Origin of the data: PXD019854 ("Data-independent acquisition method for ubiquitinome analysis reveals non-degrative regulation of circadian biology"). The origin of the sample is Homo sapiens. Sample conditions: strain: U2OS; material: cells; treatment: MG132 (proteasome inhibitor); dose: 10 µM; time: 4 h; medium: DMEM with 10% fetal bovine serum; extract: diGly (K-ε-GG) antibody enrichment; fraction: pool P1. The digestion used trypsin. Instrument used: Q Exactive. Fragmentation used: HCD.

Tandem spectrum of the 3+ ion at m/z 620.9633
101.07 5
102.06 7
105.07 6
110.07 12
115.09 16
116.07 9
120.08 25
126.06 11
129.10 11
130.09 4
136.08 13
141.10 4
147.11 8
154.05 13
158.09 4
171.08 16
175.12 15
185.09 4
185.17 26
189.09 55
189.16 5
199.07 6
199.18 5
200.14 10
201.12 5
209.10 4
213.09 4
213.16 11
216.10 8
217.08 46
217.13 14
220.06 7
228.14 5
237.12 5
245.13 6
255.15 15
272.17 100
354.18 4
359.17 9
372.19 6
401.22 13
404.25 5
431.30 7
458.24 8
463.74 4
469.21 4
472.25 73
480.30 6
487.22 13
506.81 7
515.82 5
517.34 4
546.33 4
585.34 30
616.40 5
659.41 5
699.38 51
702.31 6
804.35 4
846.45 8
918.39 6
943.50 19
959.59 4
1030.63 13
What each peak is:
175.12	y(1) +R
272.17	y(2) +P
401.22	y(3) +E
472.25	y(4) +A
585.34	y(5) +I
699.38	y(6) +N
846.45	y(7) +F
943.50	y(8) +P
217.08	b(2) +SE
918.39	b(7)
158.09	y(1)-NH3
255.15	y(2)-NH3
463.74	y(8)-NH3 2+
199.07	b(2)-H2O
189.09	a(2)
185.09	DP-CO internal
200.14	NI-CO internal
213.09	DP internal
216.10	SQ internal
217.13	PF-CO internal
228.14	NI internal
245.13	PF internal
354.18	K[+114.0429]E-H2O internal
359.17	PFN internal
372.19	K[+114.0429]E internal
458.24	SQK[+114.0429] internal
469.21	K[+114.0429]ED-H2O internal
487.22	K[+114.0429]ED internal
101.07	Q immonium
102.06	E immonium
120.08	F immonium
Candidate: SESQK[+114.0429]EDPFNIAEPR 0.99
Modifications: a diglycine remnant of ubiquitin on K5
Bonds covered: 9 of 14
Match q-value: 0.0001
From protein: Zinc finger protein 281 (ZNF281, Q9Y2X9)
Protein positions: 618-632
Taxon: Homo sapiens
Order taken from the database: S1-E2, S3-D7